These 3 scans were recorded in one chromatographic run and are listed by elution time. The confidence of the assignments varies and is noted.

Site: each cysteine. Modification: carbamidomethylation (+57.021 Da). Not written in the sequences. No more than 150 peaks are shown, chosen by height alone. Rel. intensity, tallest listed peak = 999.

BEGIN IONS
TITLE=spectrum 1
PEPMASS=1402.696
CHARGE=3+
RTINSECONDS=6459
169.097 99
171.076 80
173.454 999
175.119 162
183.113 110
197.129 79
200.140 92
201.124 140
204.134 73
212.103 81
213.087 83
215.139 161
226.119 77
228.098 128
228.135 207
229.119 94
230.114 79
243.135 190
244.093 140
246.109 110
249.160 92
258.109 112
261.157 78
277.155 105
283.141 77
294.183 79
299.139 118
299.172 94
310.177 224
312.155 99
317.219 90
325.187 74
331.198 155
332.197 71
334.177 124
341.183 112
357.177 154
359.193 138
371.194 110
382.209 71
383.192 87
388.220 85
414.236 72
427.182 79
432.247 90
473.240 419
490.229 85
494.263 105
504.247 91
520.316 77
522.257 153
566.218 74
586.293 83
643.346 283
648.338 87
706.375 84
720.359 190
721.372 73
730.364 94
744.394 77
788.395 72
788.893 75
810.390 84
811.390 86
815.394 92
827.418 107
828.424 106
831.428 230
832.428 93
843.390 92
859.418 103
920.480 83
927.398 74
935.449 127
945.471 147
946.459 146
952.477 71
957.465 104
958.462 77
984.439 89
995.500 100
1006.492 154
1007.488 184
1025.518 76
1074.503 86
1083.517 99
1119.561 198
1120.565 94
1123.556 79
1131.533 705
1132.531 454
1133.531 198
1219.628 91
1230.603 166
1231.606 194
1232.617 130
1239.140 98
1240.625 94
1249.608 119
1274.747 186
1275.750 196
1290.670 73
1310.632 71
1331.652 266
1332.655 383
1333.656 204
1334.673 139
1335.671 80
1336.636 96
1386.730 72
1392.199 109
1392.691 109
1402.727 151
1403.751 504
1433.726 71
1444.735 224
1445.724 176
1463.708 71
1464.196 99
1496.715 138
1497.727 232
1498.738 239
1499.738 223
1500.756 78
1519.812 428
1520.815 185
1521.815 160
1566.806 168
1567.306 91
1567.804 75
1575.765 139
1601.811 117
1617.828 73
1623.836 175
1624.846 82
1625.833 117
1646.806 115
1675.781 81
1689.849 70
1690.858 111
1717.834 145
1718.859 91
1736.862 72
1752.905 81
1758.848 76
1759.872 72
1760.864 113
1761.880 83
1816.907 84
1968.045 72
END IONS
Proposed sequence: no confident match

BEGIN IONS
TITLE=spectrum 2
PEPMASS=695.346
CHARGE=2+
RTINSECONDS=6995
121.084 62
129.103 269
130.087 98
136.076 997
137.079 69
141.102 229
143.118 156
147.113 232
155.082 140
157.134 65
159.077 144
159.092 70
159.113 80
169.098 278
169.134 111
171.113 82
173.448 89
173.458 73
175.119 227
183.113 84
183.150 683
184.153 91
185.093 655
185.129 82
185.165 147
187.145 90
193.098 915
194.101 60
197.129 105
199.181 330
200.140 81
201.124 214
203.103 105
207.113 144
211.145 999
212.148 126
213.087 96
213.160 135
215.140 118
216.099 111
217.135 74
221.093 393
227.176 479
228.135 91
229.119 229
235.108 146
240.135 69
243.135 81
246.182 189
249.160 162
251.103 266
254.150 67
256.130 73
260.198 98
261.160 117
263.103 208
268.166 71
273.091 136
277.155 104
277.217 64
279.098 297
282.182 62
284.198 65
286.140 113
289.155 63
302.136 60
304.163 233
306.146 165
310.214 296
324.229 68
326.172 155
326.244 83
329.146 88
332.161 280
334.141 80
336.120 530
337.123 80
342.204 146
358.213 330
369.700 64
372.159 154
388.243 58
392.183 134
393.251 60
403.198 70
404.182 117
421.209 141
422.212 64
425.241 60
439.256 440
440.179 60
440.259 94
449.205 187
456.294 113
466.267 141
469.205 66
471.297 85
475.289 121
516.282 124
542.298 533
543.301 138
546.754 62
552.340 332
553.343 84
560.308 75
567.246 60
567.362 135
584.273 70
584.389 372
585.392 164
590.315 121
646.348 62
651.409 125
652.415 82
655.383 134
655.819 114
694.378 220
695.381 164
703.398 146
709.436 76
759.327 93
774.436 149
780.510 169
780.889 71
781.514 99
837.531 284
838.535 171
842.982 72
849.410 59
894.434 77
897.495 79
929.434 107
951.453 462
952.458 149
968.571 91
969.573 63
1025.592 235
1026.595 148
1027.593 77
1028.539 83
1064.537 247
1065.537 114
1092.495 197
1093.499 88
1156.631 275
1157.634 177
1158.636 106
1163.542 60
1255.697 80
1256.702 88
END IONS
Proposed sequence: no peptide assigned

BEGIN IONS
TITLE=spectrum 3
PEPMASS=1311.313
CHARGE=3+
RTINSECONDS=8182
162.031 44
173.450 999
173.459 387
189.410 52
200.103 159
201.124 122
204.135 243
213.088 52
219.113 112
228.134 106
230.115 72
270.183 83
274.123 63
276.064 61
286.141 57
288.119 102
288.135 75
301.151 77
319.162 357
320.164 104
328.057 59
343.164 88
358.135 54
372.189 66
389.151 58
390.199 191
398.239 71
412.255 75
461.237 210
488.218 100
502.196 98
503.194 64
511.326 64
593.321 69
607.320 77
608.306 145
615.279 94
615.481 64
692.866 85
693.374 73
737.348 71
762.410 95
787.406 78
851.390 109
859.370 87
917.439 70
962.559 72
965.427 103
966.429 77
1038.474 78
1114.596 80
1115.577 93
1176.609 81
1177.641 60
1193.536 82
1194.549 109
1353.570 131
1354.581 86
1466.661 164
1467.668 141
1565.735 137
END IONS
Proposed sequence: not identified

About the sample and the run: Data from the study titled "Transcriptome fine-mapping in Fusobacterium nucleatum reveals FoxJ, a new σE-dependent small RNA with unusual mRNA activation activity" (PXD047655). Sample from Fusobacterium nucleatum subsp. nucleatum ATCC 23726. The sample: strain: ATCC 23726; material: cells; genome: NZ_CP028109.1. Digest: trypsin. Recorded with HCD fragmentation (instrument: Orbitrap Fusion).